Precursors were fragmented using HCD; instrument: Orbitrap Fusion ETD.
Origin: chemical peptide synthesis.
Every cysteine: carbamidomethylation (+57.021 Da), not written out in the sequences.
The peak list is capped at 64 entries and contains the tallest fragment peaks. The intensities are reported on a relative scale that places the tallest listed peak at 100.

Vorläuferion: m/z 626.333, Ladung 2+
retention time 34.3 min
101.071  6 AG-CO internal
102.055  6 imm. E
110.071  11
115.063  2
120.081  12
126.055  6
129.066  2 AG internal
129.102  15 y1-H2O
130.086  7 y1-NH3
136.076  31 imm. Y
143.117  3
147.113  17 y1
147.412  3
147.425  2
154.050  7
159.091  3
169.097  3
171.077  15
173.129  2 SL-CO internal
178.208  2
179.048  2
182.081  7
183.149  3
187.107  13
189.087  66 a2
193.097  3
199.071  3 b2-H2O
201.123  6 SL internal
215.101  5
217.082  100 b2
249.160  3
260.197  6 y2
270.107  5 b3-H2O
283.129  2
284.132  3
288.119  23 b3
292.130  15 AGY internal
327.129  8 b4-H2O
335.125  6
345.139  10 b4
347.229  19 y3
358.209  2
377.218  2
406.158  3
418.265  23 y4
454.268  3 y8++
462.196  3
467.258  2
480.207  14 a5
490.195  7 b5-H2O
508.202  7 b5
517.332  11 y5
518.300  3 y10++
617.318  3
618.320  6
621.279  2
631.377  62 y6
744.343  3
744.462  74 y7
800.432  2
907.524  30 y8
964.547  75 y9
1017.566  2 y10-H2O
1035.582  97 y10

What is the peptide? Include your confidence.
SEAGYINVASLK - 99%

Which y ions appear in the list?
y1, y2, y3, y4, y5, y6, y7, y8, y9 and y10.

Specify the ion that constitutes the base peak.
m/z: 217.082 | Ion: b2 | Description: the first 2 residues (SE), charge 1+

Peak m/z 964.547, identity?
Ion y9 is the peak at m/z 964.547: the last 9 residues (GYINVASLK), charge 1+.

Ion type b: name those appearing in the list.
b2, b3, b4 and b5.